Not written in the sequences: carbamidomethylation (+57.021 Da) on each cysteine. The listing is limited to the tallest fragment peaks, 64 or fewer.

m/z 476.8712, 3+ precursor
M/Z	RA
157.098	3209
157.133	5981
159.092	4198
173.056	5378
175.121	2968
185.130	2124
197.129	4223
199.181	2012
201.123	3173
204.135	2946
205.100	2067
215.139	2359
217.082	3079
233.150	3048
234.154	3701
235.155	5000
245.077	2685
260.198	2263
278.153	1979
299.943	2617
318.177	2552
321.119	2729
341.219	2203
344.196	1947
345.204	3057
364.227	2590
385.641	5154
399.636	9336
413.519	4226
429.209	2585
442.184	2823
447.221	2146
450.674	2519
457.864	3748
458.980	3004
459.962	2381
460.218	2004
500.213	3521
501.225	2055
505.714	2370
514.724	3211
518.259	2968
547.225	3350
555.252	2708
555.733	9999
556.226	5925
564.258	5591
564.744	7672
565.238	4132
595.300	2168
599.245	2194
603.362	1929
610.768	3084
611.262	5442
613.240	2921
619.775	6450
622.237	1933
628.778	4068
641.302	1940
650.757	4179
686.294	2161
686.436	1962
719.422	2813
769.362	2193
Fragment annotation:
173.056 b2
204.135 y2
318.177 y3
429.209 y4-H2O
447.221 y4
457.864 y12 3+
505.714 y9-H2O 2+
514.724 y9 2+
518.259 y5
555.252 y10-H2O 2+
564.258 y10 2+
619.775 y11-H2O 2+
628.778 y11 2+
686.294 y12 2+
Rank 1: GDEVMVELAENGK + a calcium ion in place of two protons (+37.947 Da) (site open) - probable

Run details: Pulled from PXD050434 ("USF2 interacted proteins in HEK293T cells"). Organism(s): Homo sapiens. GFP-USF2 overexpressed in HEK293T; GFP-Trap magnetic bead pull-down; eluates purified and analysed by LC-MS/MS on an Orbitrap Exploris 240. Conditions of this sample: strain: HEK293T; material: cells; genotype: overexpression of GFP-USF2; treatment: GFP-Trap pull-down (bait GFP-USF2); extract: GFP-Trap eluate. Proteins were subjected to digestion with trypsin. The measurements used Orbitrap Exploris 240 as the mass spectrometer and HCD for fragmentation.